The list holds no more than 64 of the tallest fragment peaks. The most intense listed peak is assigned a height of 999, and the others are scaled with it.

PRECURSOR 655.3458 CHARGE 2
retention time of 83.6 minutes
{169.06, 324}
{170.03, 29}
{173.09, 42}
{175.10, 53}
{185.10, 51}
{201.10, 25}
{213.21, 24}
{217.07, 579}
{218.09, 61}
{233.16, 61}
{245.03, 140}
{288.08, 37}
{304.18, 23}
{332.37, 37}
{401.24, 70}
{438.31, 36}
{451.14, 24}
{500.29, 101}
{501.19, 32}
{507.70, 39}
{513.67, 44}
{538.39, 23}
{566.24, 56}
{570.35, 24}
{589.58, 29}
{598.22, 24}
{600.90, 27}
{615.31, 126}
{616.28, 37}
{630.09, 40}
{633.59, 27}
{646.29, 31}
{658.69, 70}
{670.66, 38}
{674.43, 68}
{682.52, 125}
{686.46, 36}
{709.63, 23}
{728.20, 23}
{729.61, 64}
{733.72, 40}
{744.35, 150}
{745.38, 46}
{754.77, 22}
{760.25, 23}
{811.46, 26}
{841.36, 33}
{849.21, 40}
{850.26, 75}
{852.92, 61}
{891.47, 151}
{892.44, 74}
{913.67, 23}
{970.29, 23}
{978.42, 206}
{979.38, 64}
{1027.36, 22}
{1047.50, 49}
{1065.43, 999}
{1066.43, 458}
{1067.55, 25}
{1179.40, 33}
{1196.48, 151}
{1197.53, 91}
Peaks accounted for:
- y1, 175.10
- a2, 217.07
- b2, 245.03
- y2, 288.08
- a3, 304.18
- y3, 401.24
- y4, 500.29
- y4 13C, 501.19
- b5, 566.24
- y5, 615.31
- y5 13C, 616.28
- precursor-18(2+), 646.29
- y6, 744.35
- y6 13C, 745.38
- y7, 891.47
- y7 13C, 892.44
- y8, 978.42
- y8 13C, 979.38
- y9-18, 1047.50
- y9, 1065.43
- y9 13C, 1066.43
- y10, 1196.48
- y10 13C, 1197.53
Top candidate: IMSSFEDVLLR - 0.99
PTMs: none; Precursor mass error: +1.7 ppm; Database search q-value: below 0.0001; Protein match: Arginine--tRNA ligase (argS, D6GS34); Position in protein: 490-500; Neutral mass: 1308.677 Da

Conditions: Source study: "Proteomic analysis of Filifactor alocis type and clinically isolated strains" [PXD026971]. Species sampled: Filifactor alocis. Sample details: material: cells; medium: fastidious anaerobe agar; time: 3 days; extract: tryptic digest (PreOmics iST). For digestion, trypsin was used. Spectra from Orbitrap Fusion, fragmentation method HCD. MS2 resolution: low (0.5 m/z tolerance).